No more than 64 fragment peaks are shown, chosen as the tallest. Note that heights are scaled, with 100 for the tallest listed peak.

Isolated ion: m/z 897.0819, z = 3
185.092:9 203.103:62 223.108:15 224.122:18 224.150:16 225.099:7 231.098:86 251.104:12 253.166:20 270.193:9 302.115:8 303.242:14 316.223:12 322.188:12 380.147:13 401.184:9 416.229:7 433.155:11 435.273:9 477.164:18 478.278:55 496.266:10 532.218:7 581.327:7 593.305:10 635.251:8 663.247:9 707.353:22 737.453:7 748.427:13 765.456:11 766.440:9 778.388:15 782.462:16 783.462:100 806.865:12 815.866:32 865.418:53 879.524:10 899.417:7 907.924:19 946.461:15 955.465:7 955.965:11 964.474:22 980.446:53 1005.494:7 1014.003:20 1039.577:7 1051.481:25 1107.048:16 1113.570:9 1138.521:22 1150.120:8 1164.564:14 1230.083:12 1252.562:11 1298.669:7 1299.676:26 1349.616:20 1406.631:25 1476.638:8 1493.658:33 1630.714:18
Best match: TEMDWVLK[Propionyl]HSGPNSADSANDGFVR (90%)
Explained intensity: 66%
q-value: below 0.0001
Organism: Homo sapiens
Measured neutral mass: 2688.224 Da
Residues whose order the peaks leave open: T1-E2, G21-R24
Annotation:
a2+	203.103
internal HS	225.099
b2+	231.098
internal DW	302.115
internal K[Propionyl]H	322.188
internal DWV	401.184
internal MDW	433.155
internal LK[Propionyl]H	435.273
b4+	477.164
y4+	478.278
y5+	593.305
a5+	635.251
b5+	663.247
y6+	707.353
y7+	778.388
y16-H2O++	806.865
y16++	815.866
y8+	865.418
y17-NH3++	899.417
y17++	907.924
y18-H2O++	955.465
y18-NH3++	955.965
y18++	964.474
y9+	980.446
y19-NH3++	1005.494
y19++	1014.003
y10+	1051.481
y20++	1107.048
y11+	1138.521
y21++	1164.564
y22++	1230.083
y12+	1252.562
y13+	1349.616
y14+	1406.631
y15-NH3+	1476.638
y15+	1493.658
y16+	1630.714

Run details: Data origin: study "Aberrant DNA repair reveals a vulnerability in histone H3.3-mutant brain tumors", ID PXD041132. The sample derives from Homo sapiens. Peptides were generated by digestion with trypsin. The fragmentation method was HCD, and the measurements were made on Q Exactive HF.